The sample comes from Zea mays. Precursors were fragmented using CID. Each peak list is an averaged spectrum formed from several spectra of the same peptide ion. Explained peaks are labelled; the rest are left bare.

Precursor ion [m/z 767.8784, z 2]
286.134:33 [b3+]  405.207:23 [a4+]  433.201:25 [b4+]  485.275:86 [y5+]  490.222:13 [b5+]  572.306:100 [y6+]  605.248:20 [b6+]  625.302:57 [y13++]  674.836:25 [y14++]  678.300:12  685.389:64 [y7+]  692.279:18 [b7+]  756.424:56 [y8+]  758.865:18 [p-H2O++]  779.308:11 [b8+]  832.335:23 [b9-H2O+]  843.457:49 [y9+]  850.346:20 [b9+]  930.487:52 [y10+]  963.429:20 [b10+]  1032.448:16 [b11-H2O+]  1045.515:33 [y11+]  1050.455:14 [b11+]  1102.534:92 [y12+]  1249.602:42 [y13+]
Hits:
  N(deam)AVFGDSSALSPGGVR 0.99
Modified residues: deamidation on N1
Molecular formula: C65H103N19O24
Calculated mass: 1533.7423 Da
Intensity explained: 99%
Bond coverage: 10 of 15
Order not fixed by the main ion series: N1-A2, P12-R16